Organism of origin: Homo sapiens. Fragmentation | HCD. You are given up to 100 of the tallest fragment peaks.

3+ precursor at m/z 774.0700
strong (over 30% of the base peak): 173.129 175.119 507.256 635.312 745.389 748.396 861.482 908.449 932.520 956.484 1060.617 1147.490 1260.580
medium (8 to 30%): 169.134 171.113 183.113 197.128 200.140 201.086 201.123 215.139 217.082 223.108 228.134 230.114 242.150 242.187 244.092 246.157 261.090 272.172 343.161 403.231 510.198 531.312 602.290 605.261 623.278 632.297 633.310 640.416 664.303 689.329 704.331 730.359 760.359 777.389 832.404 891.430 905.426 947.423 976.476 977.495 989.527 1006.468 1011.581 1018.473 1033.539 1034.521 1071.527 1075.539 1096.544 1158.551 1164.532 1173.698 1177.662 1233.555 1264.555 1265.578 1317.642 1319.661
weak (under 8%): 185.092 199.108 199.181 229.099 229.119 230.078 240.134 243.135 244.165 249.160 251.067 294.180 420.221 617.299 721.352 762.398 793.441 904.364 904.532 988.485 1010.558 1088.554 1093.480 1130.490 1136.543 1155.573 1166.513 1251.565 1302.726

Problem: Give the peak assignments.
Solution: {"y1": 175.12, "b2-NH3": 199.11, "int(VQD)": 343.16, "y4": 420.22, "y5": 507.26, "b5": 605.26, "y6-H2O": 617.30, "y6": 635.31, "b6": 704.33, "b13-H2O 2+": 721.35, "b13 2+": 730.36, "y7": 748.40, "y8": 861.48, "y9": 932.52, "b8": 947.42, "y10": 1060.62, "y20 2+": 1096.54, "b10": 1147.49, "y11": 1173.70, "b11": 1260.58, "y12": 1302.73}

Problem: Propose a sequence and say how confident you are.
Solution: KSEMEVQDAELKALLQSSASR
Probability correct: 0.99
Probably mixed in: NEEHIPDSPFVVPVASPSGDAR (3+), giving b2 244.09, y2 246.16, b4 510.20, y6 602.29, b5 623.28, y8 760.36, y10 956.48, b10 1166.51, b11 1265.58